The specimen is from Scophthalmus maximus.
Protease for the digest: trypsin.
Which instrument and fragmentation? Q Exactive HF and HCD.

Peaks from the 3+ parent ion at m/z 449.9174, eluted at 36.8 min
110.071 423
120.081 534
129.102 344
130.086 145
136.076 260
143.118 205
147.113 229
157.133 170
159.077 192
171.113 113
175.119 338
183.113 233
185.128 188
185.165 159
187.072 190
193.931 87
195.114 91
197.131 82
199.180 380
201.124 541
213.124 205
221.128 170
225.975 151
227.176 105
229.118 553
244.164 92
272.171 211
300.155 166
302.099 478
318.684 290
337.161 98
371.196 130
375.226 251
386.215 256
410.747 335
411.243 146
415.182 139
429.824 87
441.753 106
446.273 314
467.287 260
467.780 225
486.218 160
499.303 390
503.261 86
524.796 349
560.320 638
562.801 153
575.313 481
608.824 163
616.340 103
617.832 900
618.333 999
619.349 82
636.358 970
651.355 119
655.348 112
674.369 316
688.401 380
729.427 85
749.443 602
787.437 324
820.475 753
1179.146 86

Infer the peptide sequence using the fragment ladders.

A precursor at m/z 449.9174 with charge 3+ means a neutral mass of 1346.730 Da.

The y series goes from the C-terminus, and its starting value is water plus a proton (19.018):
y1 175.119: +156.101 = R
y2 272.171: +97.052 = P
y3 386.215: +114.044 = N
y4 499.303: +113.088 = L/I
y5 636.358: +137.055 = H
y6 749.443: +113.085 = L/I
y7 820.475: +71.032 = A
Last y -> MH+ (whole peptide): 527.26 = a gap of unknown composition

b series, reading in from the N-terminus, initial value a proton (1.007):
b2 229.118: +228.111 = a gap (could be D + L/I, or E + V, or M + P, in either order)
b3 300.155: +71.037 = A
b4 415.182: +115.027 = D

b 415.182 plus y 820.475 differs from the neutral mass plus two protons by 113.09 = L/I

These steps get as far as [228.111 Da]ADLALHLNPR, leaving the gaps open. L is written for L/I.

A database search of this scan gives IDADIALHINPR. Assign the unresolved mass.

228.111: ID, 228.111 by calculation
The peptide's calculated mass is 1346.731 Da.

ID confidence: very high
Peaks accounted for:
ion	m/z
y1	175.119
y2	272.171
y3	386.215
y4	499.303
y5	636.358
y5++	318.684
y6	749.443
y6++	375.226
y7	820.475
y7++	410.747
y8++	467.287
y9++	524.796
y10++	560.320
y11++	617.832
b2	229.118
b3	300.155
b4	415.182
y11-H2O++	608.824
a2	201.124
p++	674.369
internal-IA-CO	157.133
internal-DA-CO	159.077
internal-IA	185.128
internal-DA	187.072
internal-DAD	302.099
immonium H	110.071
y11++ 13C	618.333